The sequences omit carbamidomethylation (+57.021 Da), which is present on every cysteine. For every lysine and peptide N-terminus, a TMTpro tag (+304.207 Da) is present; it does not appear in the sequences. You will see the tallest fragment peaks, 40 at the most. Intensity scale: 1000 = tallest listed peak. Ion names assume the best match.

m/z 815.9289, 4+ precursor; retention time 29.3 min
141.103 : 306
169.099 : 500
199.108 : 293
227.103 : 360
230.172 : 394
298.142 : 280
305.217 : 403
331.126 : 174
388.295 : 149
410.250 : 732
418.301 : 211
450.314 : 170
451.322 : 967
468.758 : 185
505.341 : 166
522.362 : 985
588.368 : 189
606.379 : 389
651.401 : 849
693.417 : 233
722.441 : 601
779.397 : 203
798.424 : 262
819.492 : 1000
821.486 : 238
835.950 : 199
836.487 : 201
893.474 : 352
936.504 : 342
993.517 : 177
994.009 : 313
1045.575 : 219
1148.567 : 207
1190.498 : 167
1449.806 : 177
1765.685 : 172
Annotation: 451.322 y1 +K; 522.362 y2 +A; 651.401 y3 +E; 722.441 y4 +A; 819.492 y5 +P; 410.250 y5²⁺; 1045.575 y7 +PE; 418.301 b1 +L; 505.341 b2 +S; 606.379 b3 +T; 693.417 b4 +S; 821.486 b5 +Q; 936.504 b6 +D; 835.950 b10²⁺; 893.474 b11²⁺ +D; 993.517 b13²⁺ +AE; 588.368 b3-H2O; 1148.567 b16-NH3²⁺; 141.103 internal PA-CO; 169.099 internal PA; 199.108 internal TP; 227.103 internal PE; 298.142 internal EPA; 331.126 internal SQD; 305.217 intact tag
Interpretation: LSTSQDAACKDAEETPEPAEAK (99%)
Mods: only the fixed ones
Monoisotopic mass: 3259.6700 Da
Error: +5.1 ppm
Backbone bonds with an ion: 15 of 21
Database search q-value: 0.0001
Protein's organism: Mus musculus
Order not shown by the fragments: A7-K10, A12-E13, E14-T15, P16-E17

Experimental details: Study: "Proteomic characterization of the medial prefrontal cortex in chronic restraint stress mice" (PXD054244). organism=Mus musculus. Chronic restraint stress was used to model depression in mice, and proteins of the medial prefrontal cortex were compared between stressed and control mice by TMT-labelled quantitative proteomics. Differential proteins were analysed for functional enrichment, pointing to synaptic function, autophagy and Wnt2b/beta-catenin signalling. The sample: material: medial prefrontal cortex. The protease here was trypsin. Source instrument: Orbitrap Fusion Lumos.